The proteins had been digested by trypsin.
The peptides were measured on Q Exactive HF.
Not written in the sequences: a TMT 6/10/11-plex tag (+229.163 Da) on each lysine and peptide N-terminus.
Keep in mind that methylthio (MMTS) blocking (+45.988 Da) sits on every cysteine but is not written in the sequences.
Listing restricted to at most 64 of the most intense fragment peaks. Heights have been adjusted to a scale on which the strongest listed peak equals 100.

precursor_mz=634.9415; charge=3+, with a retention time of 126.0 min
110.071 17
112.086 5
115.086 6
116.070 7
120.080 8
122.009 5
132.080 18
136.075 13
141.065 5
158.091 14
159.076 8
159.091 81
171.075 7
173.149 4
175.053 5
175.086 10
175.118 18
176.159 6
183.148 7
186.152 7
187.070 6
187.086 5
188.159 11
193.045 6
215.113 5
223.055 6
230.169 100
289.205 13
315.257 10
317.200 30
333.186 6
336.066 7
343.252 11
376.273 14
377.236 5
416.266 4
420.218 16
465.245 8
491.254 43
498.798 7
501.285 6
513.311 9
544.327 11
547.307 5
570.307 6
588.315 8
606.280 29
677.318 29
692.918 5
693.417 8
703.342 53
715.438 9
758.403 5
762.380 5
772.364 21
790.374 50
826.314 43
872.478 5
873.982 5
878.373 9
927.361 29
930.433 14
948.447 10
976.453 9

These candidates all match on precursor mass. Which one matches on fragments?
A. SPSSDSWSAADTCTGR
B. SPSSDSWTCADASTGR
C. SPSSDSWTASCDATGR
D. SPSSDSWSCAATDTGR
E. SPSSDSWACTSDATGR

Best fit: B

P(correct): 0.99
Assignments:
mz,ion
112.086,imm. R-17
141.065,int AS-18
158.091,y1-17
159.076,int AS
159.091,imm. W
175.118,y1
187.070,int AD
215.113,y2-17
230.169,intact tag
289.205,a1
317.200,b1
333.186,y3
336.066,int CAD
420.218,y4
491.254,y5
501.285,b3
570.307,b4-18
588.315,b4
606.280,y6
677.318,y7
703.342,b5
762.380,a6
772.364,b6-18
790.374,b6
826.314,y8
927.361,y9
976.453,b7